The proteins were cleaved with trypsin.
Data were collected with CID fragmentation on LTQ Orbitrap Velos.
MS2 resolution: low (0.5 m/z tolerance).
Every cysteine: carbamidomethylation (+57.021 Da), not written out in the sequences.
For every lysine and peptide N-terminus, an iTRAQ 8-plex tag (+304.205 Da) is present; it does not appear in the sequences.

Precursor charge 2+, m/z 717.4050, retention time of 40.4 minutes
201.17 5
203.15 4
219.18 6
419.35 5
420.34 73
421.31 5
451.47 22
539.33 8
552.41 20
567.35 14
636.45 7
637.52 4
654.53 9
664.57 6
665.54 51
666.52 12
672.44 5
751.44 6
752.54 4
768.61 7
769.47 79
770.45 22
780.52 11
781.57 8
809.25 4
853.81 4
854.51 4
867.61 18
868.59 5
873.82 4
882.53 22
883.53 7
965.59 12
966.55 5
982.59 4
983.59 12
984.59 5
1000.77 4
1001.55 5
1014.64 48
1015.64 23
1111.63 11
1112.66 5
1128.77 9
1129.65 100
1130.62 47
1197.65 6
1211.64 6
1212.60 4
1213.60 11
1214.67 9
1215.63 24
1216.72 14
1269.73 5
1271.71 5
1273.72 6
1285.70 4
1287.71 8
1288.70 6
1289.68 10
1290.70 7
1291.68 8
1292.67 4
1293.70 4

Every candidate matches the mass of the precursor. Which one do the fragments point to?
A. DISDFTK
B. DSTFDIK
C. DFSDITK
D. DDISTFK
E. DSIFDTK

Candidate C. b and y ions matched in the spectrum: 6 for A, 4 for B, 12 for C, 4 for D and 6 for E.

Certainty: 0.99
Peak assignments: 420.34 = b1, 421.31 = b1 M+1, 451.47 = y1, 539.33 = a2, 552.41 = y2, 567.35 = b2, 636.45 = b3-H2O, 654.53 = b3, 665.54 = y3, 666.52 = y3 M+1, 751.44 = b4-H2O, 769.47 = b4, 770.45 = b4 M+1, 780.52 = y4, 854.51 = a5, 867.61 = y5, 868.59 = y5 M+1, 882.53 = b5, 883.53 = b5 M+1, 965.59 = b6-H2O, 966.55 = b6-H2O M+1, 983.59 = b6, 984.59 = b6 M+1, 1014.64 = y6, 1015.64 = y6 M+1